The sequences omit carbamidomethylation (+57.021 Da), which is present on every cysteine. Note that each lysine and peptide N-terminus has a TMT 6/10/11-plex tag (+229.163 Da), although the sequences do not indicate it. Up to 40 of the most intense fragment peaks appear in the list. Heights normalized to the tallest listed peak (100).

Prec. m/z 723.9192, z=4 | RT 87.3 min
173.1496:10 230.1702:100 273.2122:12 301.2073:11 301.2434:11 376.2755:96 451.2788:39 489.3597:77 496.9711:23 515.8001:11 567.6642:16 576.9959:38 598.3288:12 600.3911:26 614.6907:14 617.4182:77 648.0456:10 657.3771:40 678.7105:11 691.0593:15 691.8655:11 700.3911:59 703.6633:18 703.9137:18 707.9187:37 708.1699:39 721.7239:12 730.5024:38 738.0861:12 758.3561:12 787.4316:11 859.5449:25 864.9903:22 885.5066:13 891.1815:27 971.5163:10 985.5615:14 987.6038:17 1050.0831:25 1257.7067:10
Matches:
- AQKDEEKM[+15.9949]EIQEIQLK: 99%
Mods: oxidation on M8
Chemical formula: C115[13C]16H222N26[15N]4O39S
Calculated mass: 2891.6449 Da
Intensity explained: 59%
From protein: Tropomyosin alpha-1 chain (Tpm1, P58771)
Organism: Mus musculus
Observed mass: 2891.648 Da
Order not fixed by the main ion series: Q2-D4, E6-E9
Interpreted peaks:
230.1702: whole tag
273.2122: a1
301.2073: b1
376.2755: y1
451.2788: b4 2+
489.3597: y2
515.8001: b5 2+
598.3288: b9 3+
600.3911: y3-NH3
617.4182: y3
678.7105: b11 3+
707.9187: precursor-CH4SO 4+
708.1699: precursor-CH4SO 4+ iso1
721.7239: b12 3+
730.5024: y4
859.5449: y5
987.6038: y6

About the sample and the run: Derived from Mus musculus. The study examines sex differences in mouse heart proteomes across the genetically diverse Collaborative Cross founder strains, in four core genotypes mice separating hormonal from chromosomal effects, and in embryonic day 9.5 hearts. Adult hearts were quantified with TMT 10-plex sets mixing sexes and strains or genotypes; embryonic hearts were analysed label-free. Recorded for this sample: material: heart; mixed conditions: sexes and strains or genotypes in one TMT set; fraction: 3. The peptides come from proteins digested with trypsin. The instrument in this experiment was Q Exactive HF; ions were fragmented by HCD.